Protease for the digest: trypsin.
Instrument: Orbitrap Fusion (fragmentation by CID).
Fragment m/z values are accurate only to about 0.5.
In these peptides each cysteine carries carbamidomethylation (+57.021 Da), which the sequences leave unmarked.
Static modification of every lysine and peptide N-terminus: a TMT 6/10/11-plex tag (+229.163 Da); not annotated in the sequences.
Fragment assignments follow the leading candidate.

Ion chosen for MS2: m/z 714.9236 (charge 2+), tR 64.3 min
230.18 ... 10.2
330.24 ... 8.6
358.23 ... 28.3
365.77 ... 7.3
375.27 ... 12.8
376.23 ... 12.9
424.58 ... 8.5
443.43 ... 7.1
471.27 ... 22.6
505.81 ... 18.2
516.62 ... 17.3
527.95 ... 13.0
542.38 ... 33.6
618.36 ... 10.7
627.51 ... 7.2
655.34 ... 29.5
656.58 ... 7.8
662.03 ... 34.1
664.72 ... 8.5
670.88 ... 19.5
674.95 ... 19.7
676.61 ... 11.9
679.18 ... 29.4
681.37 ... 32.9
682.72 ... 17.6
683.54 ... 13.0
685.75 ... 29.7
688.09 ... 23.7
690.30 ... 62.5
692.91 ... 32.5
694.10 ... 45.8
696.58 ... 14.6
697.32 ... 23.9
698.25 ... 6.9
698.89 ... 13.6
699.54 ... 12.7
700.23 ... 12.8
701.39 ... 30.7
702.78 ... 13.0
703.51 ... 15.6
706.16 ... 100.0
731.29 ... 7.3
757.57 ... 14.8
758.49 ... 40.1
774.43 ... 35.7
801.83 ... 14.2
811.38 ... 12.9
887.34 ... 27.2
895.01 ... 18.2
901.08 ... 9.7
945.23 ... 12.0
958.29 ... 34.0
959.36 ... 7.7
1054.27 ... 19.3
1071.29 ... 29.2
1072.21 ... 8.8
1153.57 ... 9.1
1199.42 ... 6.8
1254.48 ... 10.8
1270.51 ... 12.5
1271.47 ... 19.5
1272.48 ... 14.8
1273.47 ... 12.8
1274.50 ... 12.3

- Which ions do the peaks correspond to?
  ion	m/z
y3 +VTR	375.27
y5 +NE	618.36
y7 +GV	774.43
y8 +I	887.34
y9 +A	958.29
y10 +L	1071.29
b1 +Q	358.23
b2 +L	471.27
b3 +A	542.38
b4 +I	655.34
b6 +GV	811.38
b9 +NEV	1153.57
b10 +T	1254.48
y6-NH3	700.23
a1	330.24
a2	443.43
a4	627.51
precursor-H2O²⁺	706.16
y9+i	959.36
y10+i	1072.21

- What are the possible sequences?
  QLAIGVNEVTR 0.99

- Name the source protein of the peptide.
  Ribonuclease P protein subunit p38 (RPP38, P78345), residues 112 to 122.